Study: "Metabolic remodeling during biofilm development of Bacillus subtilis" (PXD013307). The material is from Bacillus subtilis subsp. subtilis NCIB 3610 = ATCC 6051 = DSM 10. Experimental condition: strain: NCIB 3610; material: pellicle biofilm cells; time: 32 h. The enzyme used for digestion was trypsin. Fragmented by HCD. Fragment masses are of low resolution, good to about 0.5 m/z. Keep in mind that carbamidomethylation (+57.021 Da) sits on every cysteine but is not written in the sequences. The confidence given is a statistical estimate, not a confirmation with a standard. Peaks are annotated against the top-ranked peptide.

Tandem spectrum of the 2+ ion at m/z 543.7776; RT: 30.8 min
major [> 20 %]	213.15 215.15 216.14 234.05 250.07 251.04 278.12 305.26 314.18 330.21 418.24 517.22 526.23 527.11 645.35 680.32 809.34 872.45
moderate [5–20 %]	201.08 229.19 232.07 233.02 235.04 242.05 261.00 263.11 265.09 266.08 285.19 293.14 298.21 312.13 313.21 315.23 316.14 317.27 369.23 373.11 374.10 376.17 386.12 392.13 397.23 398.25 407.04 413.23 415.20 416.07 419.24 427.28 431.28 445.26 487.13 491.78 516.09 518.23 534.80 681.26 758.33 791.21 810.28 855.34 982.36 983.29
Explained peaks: y2 234.05, y3 305.26, y4 418.24, y5 517.22, y6 680.32, y7 809.34, b2 278.12, b3 407.04, b2-NH3 261.00, a2 250.07, p-H2O^2+ 534.80, y4 M+1 419.24, y5 M+1 518.23, y6 M+1 681.26, y7 M+1 810.28
Interpretation: NYEYVLASK
Reliability: 0.99
Mods: none; Chemical formula: C50H75N11O16; Bonds covered: 6 of 8; Protein match: Dipeptide transport system permease protein DppC (dppC, P26904); Location: 208-216; Observed mass: 1085.541 Da; Order not fixed by the main ion series: N1-Y2, S8-K9